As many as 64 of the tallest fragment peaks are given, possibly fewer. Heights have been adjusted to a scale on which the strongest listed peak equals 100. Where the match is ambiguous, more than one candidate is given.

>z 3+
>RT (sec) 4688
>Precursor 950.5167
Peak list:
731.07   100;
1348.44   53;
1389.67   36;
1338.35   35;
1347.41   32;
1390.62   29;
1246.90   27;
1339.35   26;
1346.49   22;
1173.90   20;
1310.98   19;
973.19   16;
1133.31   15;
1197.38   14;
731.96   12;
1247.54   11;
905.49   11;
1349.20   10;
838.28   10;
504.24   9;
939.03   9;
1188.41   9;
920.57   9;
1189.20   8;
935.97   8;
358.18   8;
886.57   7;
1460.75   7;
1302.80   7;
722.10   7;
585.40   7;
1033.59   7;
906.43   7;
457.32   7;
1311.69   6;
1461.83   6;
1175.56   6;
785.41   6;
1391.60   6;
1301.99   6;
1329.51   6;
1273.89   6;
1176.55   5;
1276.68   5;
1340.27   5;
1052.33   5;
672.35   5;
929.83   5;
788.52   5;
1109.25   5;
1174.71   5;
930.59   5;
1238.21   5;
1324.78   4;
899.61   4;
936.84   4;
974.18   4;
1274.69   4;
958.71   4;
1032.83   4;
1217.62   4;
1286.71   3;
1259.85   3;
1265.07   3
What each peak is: none made
Hits: unassigned
Measured neutral mass: 2848.528 Da

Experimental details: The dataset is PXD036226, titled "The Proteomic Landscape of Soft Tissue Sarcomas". The biological source of the sample is Homo sapiens. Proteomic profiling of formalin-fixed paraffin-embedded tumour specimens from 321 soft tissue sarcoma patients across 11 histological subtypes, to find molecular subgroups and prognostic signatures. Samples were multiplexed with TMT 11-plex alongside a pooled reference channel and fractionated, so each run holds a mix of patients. Peptides were generated by digestion with trypsin. The peptide ions were fragmented by CID; the mass spectrometer was Orbitrap Fusion Lumos. The fragment scans are low resolution (about ±0.5 m/z).